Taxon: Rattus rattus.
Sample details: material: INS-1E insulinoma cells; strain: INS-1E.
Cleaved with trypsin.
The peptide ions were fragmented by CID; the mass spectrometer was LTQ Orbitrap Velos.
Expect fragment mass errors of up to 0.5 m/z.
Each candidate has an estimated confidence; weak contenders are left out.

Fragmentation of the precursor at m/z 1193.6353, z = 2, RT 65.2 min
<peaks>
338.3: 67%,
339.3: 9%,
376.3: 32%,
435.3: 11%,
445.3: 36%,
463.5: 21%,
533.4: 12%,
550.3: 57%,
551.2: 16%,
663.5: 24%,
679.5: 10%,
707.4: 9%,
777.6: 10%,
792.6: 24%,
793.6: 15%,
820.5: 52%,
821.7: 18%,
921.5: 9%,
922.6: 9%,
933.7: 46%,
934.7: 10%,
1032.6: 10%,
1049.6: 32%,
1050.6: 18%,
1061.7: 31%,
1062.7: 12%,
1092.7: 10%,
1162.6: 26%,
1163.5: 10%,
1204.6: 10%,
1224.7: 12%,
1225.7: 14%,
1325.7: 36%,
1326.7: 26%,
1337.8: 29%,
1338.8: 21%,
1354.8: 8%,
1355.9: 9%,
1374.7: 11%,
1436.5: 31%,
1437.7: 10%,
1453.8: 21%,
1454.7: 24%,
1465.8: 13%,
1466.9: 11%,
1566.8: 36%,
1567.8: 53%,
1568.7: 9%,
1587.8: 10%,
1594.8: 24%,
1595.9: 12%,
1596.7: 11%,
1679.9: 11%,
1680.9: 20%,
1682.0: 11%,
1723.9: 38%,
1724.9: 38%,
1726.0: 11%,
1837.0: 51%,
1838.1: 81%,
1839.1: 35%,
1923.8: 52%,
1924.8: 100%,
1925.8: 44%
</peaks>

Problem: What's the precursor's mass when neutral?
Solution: The expression (m/z − 1.00728) × 2 evaluates to 2385.256 Da.

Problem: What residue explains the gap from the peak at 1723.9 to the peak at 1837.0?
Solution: Subtraction gives 113.1, which matches the residue mass of leucine or isoleucine (L/I) (113.1).

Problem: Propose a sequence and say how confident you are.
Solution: [+304.2054]-ASPFLLQYIQEEIPDYR (prob. 0.99)

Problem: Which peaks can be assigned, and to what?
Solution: {"y2": 338.3, "y4": 550.3, "y7": 921.5, "y8": 1049.6, "y9": 1162.6, "y10": 1325.7, "y11": 1453.8, "y12": 1566.8, "y13": 1679.9, "y15": 1923.8, "b1": 376.3, "b2": 463.5, "b4": 707.4, "b5": 820.5, "b6": 933.7, "b7": 1061.7, "b8": 1224.7, "b9": 1337.8, "b10": 1465.8, "b11": 1594.8, "b12": 1723.9, "b13": 1837.0, "b2-H2O": 445.3, "a2": 435.3, "a4": 679.5, "y5 or y10++": 663.5, "y4 M+1": 551.2, "b6 M+1": 934.7, "y8 M+1": 1050.6, "b7 M+1": 1062.7, "y9 M+1": 1163.5, "y10 M+1": 1326.7, "b9 M+1": 1338.8, "b10 M+1": 1466.9, "b11 M+1": 1595.9, "b12 M+1": 1724.9}

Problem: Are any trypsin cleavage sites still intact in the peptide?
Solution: It has none.

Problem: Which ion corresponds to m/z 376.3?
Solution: That peak, m/z 376.3, is b1: the first residue (A), charge 1+.

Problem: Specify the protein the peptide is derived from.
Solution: Phosphoribosyl pyrophosphate synthase-associated protein 2 (Prpsap2, O08618, Rattus norvegicus), residues 165 to 181.

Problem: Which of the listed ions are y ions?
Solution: y2, y4, y7, y8, y9, y10, y11, y12, y13 and y15.